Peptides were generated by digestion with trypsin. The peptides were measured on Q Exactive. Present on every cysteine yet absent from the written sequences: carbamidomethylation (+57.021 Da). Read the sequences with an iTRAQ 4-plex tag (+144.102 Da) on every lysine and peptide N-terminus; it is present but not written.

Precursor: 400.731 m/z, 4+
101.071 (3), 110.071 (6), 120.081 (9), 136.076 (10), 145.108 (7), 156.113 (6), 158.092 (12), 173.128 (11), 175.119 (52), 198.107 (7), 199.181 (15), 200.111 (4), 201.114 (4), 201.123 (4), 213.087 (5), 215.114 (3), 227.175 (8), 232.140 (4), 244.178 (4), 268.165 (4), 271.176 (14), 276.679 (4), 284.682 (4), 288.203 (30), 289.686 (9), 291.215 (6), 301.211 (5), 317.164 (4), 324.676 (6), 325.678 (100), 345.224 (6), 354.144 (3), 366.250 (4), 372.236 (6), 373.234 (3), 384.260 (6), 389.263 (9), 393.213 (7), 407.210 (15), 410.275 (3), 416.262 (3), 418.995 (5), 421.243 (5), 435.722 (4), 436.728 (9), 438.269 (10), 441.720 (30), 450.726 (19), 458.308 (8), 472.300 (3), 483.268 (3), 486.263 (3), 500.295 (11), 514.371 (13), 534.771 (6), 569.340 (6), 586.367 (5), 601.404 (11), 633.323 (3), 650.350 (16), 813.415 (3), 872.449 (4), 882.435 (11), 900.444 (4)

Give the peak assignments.
ion	m/z
imm(H)	110.071
imm(Y)	136.076
whole tag	145.108
y1-NH3	158.092
internal SL-CO	173.128
y1	175.119
internal LL-CO	199.181
internal SL	201.123
internal PD	213.087
internal LL	227.175
b3++	268.165
y2-NH3	271.176
y2	288.203
b1	301.211
b4-NH3++	317.164
b4++	325.678
y3-NH3	384.260
b5++	407.210
a2	410.275
b2-NH3	421.243
b2	438.269
b6-H2O++	441.720
b6++	450.726
y4	514.371
b8-H2O++	534.771
y5	601.404
b4-NH3	633.323
b4	650.350
b5	813.415
a6	872.449
b6-H2O	882.435
b6	900.444

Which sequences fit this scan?
1) RHPDYSVSLLLR	secure

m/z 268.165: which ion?
m/z 268.165: b3++, the first 3 residues (RHP), charge 2+.